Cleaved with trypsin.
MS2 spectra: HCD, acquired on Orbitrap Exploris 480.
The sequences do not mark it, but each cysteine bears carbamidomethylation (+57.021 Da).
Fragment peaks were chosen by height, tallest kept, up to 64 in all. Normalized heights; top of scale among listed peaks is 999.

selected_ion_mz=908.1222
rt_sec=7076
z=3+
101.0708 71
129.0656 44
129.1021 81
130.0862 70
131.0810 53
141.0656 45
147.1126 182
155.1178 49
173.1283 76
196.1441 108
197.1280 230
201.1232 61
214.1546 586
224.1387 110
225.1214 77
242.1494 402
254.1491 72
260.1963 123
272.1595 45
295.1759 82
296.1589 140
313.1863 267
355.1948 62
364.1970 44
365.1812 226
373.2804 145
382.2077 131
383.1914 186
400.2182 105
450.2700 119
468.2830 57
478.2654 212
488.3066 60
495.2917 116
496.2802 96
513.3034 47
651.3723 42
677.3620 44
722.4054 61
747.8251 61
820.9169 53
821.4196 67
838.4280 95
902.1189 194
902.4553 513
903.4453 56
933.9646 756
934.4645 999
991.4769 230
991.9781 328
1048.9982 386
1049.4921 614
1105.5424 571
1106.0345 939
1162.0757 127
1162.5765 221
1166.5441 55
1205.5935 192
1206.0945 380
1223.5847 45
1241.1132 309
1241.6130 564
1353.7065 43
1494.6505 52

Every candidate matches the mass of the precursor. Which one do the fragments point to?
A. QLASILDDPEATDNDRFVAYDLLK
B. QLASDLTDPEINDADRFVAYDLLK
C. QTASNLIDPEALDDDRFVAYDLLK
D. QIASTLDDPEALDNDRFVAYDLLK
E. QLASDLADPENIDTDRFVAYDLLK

QLASILDDPEATDNDRFVAYDLLK, listed as A.

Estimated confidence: 99%
Annotated peaks: 934.4645 [y16²⁺ 13C], 1106.0345 [y19²⁺ 13C], 933.9646 [y16²⁺], 1049.4921 [y18²⁺ 13C], 214.1546 [a2], 1105.5424 [y19²⁺], 1241.6130 [y22²⁺ 13C], 902.4553 [precursor-NH3³⁺], 242.1494 [b2], 1048.9982 [y18²⁺], 1206.0945 [y21²⁺ 13C], 991.9781 [b18-H2O²⁺], 1241.1132 [y22²⁺], 313.1863 [b3], 991.4769 [y17²⁺], 1162.5765 [y20²⁺ 13C], 902.1189 [precursor-H2O³⁺], 1205.5935 [y21²⁺], 383.1914 [b4-NH3], 147.1126 [y1], 373.2804 [y3], 296.1589 [b3-NH3], 382.2077 [b4-H2O], 1162.0757 [y20²⁺], 260.1963 [y2], 495.2917 [b5-H2O], 224.1387 [b2-H2O], 400.2182 [b4], 496.2802 [b5-NH3], 838.4280 [b8-H2O], 295.1759 [b3-H2O], 129.1021 [y1-H2O], 225.1214 [b2-NH3], 173.1283 [internal SI-CO], 254.1491 [internal LAS-H2O], 101.0708 [a1], 130.0862 [y1-NH3], 821.4196 [y14²⁺ 13C], 201.1232 [internal SI], 722.4054 [y6], 488.3066 [y4], 1166.5441 [b21-H2O²⁺], 820.9169 [y14²⁺], 513.3034 [b5], 272.1595 [internal LAS], 677.3620 [y11²⁺], 1353.7065 [y11], 651.3723 [y5]